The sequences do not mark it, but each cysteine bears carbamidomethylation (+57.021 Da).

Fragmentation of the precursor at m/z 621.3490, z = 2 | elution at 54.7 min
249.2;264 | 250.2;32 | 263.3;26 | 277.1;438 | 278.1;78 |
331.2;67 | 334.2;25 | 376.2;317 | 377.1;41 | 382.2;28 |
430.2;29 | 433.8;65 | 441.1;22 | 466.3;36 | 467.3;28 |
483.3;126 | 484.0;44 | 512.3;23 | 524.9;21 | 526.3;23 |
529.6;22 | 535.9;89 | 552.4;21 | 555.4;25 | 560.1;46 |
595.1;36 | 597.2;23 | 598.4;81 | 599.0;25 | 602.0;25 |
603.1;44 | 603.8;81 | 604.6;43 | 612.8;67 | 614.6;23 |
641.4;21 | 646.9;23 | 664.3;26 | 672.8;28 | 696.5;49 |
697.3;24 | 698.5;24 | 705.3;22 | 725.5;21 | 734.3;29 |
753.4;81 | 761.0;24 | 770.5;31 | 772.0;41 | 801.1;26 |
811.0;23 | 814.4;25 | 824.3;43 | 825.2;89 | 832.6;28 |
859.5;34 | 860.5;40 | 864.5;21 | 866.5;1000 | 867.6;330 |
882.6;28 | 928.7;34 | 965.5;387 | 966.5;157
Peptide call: unassigned
Precursor neutral mass: 1240.683 Da

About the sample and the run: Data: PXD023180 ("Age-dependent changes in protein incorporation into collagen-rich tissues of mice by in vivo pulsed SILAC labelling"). Source organism: Mus musculus. Experimental condition: treatment: pulsed SILAC heavy lysine diet. Peptides were produced with trypsin as the protease. Fragmented using CID. Fragment tolerance: 0.5 m/z.